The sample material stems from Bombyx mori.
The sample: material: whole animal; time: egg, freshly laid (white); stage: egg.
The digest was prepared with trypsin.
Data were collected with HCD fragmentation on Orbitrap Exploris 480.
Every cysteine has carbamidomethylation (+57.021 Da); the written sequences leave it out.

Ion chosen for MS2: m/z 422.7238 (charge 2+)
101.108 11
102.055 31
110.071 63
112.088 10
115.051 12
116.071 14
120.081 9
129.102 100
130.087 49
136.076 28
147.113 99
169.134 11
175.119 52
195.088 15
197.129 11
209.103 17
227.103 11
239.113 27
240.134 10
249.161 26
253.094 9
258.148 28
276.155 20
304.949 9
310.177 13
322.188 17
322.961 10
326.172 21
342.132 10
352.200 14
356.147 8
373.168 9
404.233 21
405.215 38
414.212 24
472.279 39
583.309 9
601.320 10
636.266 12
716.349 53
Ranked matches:
1. KDEPVEK (99%)
Elemental formula: C36H61N9O14 | Calculated monoisotopic mass: 843.4338 Da | Mass error: -0.9 ppm | Intensity explained: 54% | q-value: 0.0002 | Taxon: Bombyx mori | Order not shown by the fragments: P4-V5
Interpreted peaks:
101.11  a1
102.06  imm(E)
129.10  y1-H2O
130.09  y1-NH3
147.11  y1
227.10  b2-NH3
258.15  y2-H2O
276.16  y2
326.17  internal EPV
342.13  internal DEP
356.15  b3-NH3
373.17  b3
414.21  parent-NH3²⁺
472.28  y4
583.31  y5-H2O
601.32  y5
716.35  y6